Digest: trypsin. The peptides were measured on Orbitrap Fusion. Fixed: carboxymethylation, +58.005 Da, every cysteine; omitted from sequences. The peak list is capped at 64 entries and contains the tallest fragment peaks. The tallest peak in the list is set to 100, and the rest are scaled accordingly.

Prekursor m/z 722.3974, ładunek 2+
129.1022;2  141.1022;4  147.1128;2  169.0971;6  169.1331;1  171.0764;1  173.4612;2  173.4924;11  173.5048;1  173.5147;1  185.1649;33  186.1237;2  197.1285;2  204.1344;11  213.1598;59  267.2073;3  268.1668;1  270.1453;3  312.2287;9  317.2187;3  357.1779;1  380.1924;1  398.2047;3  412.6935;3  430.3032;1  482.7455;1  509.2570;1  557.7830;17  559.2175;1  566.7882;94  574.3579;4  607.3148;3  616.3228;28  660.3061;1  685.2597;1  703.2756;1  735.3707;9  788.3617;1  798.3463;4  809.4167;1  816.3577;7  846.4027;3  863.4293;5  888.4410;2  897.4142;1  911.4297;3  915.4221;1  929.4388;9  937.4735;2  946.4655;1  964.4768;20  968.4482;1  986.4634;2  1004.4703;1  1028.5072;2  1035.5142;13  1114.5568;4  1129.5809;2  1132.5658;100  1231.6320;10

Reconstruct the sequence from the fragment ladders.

Precursor: m/z 722.3974; charge: 2+; neutral mass: 1442.780 Da.

y ladder as read from the C-terminus, with water plus a proton (19.018) as the base:
y1 147.1128: +128.0950 = K
y2 204.1344: +57.0216 = G
y3 317.2187: +113.0843 = L/I
y4 430.3032: +113.0845 = L/I
y6 574.3579: +144.0547 = possibly G + S (order not shown)
y7 735.3707: +161.0128 = C(+58.01)
y8 863.4293: +128.0586 = Q
y9 964.4768: +101.0475 = T
y10 1035.5142: +71.0374 = A
y11 1132.5658: +97.0516 = P
y12 1231.6320: +99.0662 = V
Final y -> MH+: 212.16 = possibly L/I + V (order not shown)

b ions: N-terminus first, starting mass one proton (1.007):
b2 213.1598: +212.1525 = possibly L/I + V (order not shown)
b3 312.2287: +99.0689 = V

So far the sequence reads [gap 212.1525]VPATQC[gap 144.0547]LLGK, with masses in place of the unread parts. L stands for leucine or isoleucine, which have the same mass.

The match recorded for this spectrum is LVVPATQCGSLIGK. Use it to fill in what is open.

LV accounts for the 212.1525 gap (calc. 212.152).
GS accounts for the 144.0547 gap (calc. 144.053).
Whole peptide: calculated 1442.780 Da, measured 1442.780.

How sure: 0.99
What each peak is: 147.1128: y1 +K; 204.1344: y2 +G; 317.2187: y3 +I; 430.3032: y4 +L; 574.3579: y6 +GS; 735.3707: y7 +C; 863.4293: y8 +Q; 964.4768: y9 +T; 482.7455: y9²⁺; 1035.5142: y10 +A; 1132.5658: y11 +P; 566.7882: y11²⁺; 1231.6320: y12 +V; 616.3228: y12²⁺; 213.1598: b2 +LV; 312.2287: b3 +V; 129.1022: y1-H2O; 186.1237: y2-H2O; 846.4027: y8-NH3; 946.4655: y9-H2O; 509.2570: y10-H2O²⁺; 1114.5568: y11-H2O; 557.7830: y11-H2O²⁺; 607.3148: y12-H2O²⁺; 185.1649: a2; 141.1022: internal PA-CO; 169.0971: internal PA; 169.1331: internal VP-CO; 197.1285: internal VP; 268.1668: internal VPA; 270.1453: internal PAT; 398.2047: internal PATQ; 559.2175: internal PATQC